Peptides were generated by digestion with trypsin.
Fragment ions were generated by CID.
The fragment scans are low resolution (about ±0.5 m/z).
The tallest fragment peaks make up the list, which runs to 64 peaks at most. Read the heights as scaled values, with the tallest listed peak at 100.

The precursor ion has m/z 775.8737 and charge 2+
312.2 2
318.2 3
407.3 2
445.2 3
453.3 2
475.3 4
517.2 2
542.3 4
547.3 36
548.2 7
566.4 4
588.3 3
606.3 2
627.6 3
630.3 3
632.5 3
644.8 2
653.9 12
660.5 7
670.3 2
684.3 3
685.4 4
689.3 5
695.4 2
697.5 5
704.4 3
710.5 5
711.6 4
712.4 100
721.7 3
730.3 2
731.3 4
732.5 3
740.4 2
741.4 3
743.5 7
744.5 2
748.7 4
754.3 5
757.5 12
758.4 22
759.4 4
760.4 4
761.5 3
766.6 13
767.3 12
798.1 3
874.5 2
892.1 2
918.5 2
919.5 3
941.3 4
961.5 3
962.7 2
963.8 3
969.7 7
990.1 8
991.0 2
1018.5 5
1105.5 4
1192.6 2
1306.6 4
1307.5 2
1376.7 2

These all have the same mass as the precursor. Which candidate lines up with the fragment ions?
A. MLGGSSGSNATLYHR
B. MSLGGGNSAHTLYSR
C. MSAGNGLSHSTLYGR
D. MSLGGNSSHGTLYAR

A; MLGGSSGSNATLYHR. The b and y ion matches total 15 for A, 5 for B, 4 for C and 3 for D.

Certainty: 0.99
Interpreted peaks: y2 at 312.2, y3 at 475.3, y4 at 588.3, y13(2+) at 653.9, y5 at 689.3, y14(2+) at 710.5, y6-NH3 at 743.5, y6-NH3 M+1 at 744.5, y6 at 760.4, precursor-H2O(2+) at 766.6, y8 at 961.5, y9 at 1018.5, y10 at 1105.5, y13 at 1306.6, y13 M+1 at 1307.5, b14 at 1376.7